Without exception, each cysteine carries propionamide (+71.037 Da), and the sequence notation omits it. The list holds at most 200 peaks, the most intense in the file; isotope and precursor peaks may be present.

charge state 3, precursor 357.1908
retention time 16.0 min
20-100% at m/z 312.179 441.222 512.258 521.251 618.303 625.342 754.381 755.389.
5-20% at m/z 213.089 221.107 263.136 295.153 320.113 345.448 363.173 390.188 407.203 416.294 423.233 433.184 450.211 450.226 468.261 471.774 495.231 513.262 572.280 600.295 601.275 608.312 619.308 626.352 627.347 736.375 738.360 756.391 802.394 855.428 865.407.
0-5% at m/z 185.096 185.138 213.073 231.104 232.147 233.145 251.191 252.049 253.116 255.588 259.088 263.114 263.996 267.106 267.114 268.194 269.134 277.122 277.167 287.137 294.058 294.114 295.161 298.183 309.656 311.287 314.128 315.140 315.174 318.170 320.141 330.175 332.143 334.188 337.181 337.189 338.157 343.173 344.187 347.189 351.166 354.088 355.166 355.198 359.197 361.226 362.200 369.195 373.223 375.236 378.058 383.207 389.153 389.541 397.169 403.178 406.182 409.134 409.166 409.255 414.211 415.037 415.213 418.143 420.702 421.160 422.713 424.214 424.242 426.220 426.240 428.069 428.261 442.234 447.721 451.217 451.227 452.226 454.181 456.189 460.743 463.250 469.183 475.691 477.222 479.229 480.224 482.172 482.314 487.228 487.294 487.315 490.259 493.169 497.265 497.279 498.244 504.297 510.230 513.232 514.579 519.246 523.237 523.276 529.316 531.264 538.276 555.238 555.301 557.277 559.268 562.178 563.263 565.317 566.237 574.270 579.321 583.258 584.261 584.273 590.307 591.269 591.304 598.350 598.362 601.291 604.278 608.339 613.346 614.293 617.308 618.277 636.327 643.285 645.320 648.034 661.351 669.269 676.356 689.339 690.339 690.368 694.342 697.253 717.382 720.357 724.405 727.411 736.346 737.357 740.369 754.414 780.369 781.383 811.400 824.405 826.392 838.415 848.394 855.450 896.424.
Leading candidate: ITTELAEHR
Confidence in the match: 0.99
Modified residues: none | Calculated mass: 1068.5564 Da | Matched intensity: 34% | Backbone bonds with an ion: 6 of 8 | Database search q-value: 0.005 | Protein: PH and SEC7 domain-containing protein 3 (PSD3, Q9NYI0) | Protein's organism: Homo sapiens | Stretches of unproven order: I1-T2, H8-R9
Peak annotations: 312.18: y2 | 441.22: y3 | 512.26: y4 | 625.34: y5 | 754.38: y6 | 855.43: y7 | 295.15: y2-17 | 495.23: y4-17 | 608.31: y5-17 | 736.38: y6-18 | 737.36: y6-17 | 838.42: y7-17 | 740.37: b7-18 | 332.14: int. TTE | 451.23: int. LAEH | 513.26: y4 M+1 | 755.39: y6 M+1 | 756.39: y6 M+2

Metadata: Derived from Homo sapiens. The sample: material: cerebral cortex; clinical group: chronic traumatic encephalopathy; extract: sarkosyl-insoluble fraction. The peptides come from proteins digested with trypsin. Instrument | timsTOF Pro.